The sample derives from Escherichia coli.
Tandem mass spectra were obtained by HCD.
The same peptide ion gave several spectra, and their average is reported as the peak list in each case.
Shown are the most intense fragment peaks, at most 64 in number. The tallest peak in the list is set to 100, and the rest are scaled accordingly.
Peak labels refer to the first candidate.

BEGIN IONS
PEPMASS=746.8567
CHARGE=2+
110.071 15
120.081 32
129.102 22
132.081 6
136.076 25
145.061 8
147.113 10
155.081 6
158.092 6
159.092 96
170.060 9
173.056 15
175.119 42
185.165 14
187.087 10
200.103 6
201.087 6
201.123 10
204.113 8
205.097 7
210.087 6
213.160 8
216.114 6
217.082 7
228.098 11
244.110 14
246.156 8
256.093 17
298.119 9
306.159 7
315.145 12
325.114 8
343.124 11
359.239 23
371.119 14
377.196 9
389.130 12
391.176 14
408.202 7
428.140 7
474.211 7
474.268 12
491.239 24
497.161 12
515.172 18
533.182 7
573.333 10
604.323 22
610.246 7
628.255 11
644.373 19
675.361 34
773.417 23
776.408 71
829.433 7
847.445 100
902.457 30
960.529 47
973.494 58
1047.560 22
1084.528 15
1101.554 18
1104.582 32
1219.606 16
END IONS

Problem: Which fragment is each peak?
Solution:
175.119	y1 +R
306.159	y2 +M
377.196	y3 +A
491.239	y4 +N
604.323	y5 +I
675.361	y6 +A
776.408	y7 +T
847.445	y8 +A
960.529	y9 +L
1047.560	y10 +S
1104.582	y11 +G
1219.606	y12 +D
173.056	b2 +N[+0.9840]G
389.130	b4 +TD
533.182	b6 +GS
158.092	y1-17
474.211	y4-17
829.433	y8-18
256.093	b3-18
371.119	b4-18
428.140	b5-18
515.172	b6-18
628.255	b7-18
145.061	a2
201.123	int SL
217.082	int TD

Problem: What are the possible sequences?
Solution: N[+0.9840]GTDGSLATAINAMR 0.99